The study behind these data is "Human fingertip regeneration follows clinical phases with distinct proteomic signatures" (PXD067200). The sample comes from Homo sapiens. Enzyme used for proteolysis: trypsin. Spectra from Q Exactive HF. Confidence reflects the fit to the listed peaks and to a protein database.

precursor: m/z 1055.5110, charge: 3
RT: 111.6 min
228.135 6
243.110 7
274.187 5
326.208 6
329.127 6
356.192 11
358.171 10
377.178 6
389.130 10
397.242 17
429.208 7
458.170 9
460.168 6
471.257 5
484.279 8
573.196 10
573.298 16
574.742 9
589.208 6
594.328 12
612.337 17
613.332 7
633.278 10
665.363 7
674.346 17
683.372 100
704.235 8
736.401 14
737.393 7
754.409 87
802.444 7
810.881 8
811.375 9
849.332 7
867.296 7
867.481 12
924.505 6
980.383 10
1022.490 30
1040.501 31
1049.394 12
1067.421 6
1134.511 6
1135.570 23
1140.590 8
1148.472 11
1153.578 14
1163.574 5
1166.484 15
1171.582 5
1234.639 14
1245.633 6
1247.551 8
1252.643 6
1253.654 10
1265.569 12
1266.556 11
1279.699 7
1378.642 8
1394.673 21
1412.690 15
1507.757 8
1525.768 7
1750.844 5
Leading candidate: MPC(+57.02)AEDYLSVVLNQLC(+47.98)VLHEKTPVSDR [0.70] or PMC(+57.02)AEDYLSVVLNQLC(+47.98)VLHEKTPVSDR [0.10] or none of these [0.20]
Measured neutral mass: 3163.511 Da
Assigned peaks, assuming the first:
377.18  y(3)
573.30  y(5)
674.35  y(6)
802.44  y(7)
389.13  b(3)
460.17  b(4)
589.21  b(5)
704.24  b(6)
867.30  b(7)
980.38  b(8)
1067.42  b(9)
1166.48  b(10)
1265.57  b(11)
1378.64  b(12)
1394.67  b(24)++
1140.59  y(20)-H2O++
1049.39  b(9)-H2O
1148.47  b(10)-H2O
1247.55  b(11)-H2O
329.13  internal PC(+57.02)A
356.19  internal LNQ
458.17  internal PC(+57.02)AE
573.20  internal PC(+57.02)AED